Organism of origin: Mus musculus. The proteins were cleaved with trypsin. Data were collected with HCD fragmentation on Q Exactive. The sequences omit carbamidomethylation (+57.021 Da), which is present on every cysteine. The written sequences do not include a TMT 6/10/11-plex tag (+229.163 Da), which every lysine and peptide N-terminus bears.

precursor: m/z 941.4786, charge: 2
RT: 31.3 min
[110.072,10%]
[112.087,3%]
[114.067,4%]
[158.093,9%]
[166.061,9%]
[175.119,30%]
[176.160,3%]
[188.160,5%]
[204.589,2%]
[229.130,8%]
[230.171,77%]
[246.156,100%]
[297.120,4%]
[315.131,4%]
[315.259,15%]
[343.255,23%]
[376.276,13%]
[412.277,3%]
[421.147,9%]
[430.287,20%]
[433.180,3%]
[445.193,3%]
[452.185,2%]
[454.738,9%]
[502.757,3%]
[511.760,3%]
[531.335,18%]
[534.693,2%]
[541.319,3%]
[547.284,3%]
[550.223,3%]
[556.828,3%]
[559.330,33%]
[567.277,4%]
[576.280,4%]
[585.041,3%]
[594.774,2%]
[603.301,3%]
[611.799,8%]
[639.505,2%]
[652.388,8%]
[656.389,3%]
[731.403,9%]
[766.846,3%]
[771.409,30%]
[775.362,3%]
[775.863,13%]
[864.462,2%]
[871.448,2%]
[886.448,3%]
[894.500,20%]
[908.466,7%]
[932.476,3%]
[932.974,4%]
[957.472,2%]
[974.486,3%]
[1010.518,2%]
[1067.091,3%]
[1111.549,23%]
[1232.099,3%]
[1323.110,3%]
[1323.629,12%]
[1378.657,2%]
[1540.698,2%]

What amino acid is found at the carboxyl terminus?
Arginine, R.

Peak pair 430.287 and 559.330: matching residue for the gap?
The spacing of 129.043 matches glutamate (E), whose residue mass is 129.043.

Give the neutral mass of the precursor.
It is 1880.943 Da, since (m/z − 1.00728) × 2 gives that value.

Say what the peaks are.
110.072 (Imm-H), 112.087 (Imm-R-NH3), 158.093 (y1-NH3), 175.119 (y1), 229.130 (y2-NH3), 230.171 (intact tag), 246.156 (y2), 297.120 (int(NEA-H2O)), 315.131 (int(NEA)), 315.259 (a1), 343.255 (b1), 412.277 (b2-H2O), 430.287 (b2), 502.757 (b7-H2O^2), 511.760 (b7^2), 531.335 (a3), 541.319 (b3-H2O), 547.284 (y5), 559.330 (b3), 567.277 (b8-H2O^2), 576.280 (b8^2), 611.799 (b9^2), 731.403 (y7), 771.409 (b5), 908.466 (b6), 932.476 (precursor-H2O^2), 932.974 (precursor-NH3^2), 957.472 (y9-NH3), 974.486 (y9), 1111.549 (y10), 1323.629 (y12)

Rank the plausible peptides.
LSEPDHNEALSVDAR
Chance of being right: 99%